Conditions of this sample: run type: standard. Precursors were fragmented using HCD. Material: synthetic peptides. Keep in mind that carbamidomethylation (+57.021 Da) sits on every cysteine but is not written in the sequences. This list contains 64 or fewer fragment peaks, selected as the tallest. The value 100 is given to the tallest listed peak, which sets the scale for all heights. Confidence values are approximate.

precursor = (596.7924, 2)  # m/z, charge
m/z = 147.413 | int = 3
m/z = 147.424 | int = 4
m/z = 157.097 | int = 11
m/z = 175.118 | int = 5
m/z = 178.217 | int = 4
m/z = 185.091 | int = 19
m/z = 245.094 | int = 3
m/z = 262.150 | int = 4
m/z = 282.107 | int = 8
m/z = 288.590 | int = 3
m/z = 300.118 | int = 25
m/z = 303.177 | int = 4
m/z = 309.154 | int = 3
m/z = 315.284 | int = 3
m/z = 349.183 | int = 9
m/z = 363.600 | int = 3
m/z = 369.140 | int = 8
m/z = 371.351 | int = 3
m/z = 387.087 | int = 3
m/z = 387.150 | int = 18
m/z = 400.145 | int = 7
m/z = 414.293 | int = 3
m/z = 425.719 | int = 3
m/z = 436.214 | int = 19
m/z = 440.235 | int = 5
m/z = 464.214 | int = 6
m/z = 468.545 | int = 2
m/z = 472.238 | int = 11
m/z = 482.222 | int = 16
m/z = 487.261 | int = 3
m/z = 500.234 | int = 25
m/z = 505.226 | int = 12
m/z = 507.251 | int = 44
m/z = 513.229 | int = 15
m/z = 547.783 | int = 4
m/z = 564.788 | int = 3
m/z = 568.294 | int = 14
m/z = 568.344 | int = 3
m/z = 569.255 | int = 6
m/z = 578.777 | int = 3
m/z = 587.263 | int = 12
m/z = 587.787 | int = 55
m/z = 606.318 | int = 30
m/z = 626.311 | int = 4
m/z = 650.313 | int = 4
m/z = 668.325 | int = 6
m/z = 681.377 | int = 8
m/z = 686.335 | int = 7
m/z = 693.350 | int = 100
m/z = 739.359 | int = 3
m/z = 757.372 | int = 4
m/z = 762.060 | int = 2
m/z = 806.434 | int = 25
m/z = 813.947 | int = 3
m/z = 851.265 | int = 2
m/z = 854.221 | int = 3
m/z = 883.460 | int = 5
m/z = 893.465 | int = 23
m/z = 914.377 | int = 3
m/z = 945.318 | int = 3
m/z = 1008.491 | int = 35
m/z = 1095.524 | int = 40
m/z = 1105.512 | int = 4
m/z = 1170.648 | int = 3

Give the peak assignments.
* 693.350 = y7
* 587.787 = parent-H2O++
* 507.251 = y5
* 1095.524 = y11
* 1008.491 = y10
* 606.318 = y6
* 300.118 = b3
* 500.234 = b5
* 806.434 = y8
* 893.465 = y9
* 185.091 = b2
* 436.214 = y4
* 387.150 = b4
* 482.222 = b5-H2O
* 587.263 = b6
* 472.238 = a5
* 157.097 = a2
* 349.183 = y3
* 369.140 = b4-H2O
* 282.107 = b3-H2O
* 686.335 = b7
* 569.255 = b6-H2O
* 668.325 = b7-H2O
* 175.118 = y1
* 262.150 = y2
* 757.372 = b8
* 739.359 = b8-H2O

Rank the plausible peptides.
{"PSDSLSVASSSR": "very strong, 99%"}

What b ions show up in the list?
b2, b3, b4, b5, b6, b7 and b8.

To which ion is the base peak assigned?
The peak at m/z 693.350 is y7: the last 7 residues (SVASSSR), charge 1+.

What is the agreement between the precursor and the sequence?
Calculated m/z 596.7938 implies an error of -2.4 ppm.

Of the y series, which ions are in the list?
y1, y2, y3, y4, y5, y6, y7, y8, y9, y10 and y11.